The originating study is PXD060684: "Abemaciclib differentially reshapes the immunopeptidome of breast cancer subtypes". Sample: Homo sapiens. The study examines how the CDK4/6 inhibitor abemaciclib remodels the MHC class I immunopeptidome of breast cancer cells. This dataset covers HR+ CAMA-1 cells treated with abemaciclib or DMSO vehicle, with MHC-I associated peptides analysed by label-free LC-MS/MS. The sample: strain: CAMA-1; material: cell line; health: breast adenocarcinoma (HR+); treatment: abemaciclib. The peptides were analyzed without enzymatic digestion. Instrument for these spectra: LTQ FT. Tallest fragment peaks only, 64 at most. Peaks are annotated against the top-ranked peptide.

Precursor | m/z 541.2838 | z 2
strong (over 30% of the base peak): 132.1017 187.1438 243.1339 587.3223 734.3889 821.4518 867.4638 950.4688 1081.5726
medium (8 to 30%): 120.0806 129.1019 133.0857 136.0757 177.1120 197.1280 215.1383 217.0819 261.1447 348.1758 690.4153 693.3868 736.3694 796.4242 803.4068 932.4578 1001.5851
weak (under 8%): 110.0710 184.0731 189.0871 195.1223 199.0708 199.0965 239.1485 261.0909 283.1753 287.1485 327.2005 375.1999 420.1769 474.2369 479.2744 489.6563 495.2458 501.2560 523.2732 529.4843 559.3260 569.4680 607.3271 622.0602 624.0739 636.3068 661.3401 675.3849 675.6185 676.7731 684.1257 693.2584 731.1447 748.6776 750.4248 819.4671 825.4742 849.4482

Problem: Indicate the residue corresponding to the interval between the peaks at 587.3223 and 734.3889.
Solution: The distance between the peaks is 147.0666, which fits the residue mass of phenylalanine (F), 147.0684.

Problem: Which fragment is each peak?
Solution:
132.10 → y1+ +L
261.14 → y2+ +E
348.18 → y3+ +S
495.25 → y4+ +F
474.24 → b4+
587.32 → b5+ +L
734.39 → b6+ +F
950.47 → b8+ +SE
243.13 → y2-H2O+
803.41 → b7-H2O+
932.46 → b8-H2O+
559.33 → a5+
120.08 → Imm-F

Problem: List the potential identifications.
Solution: KCLELFSEL
Assignment confidence: confident

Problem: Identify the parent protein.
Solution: Heat shock protein HSP 90-beta (HSP90AB1, P08238), residues 411 to 419.

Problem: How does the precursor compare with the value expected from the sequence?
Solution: By calculation the m/z is 541.2835, which means an error of +0.5 ppm.

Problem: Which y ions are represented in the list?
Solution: y1, y2, y3 and y4.

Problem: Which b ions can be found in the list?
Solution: b4, b5, b6 and b8.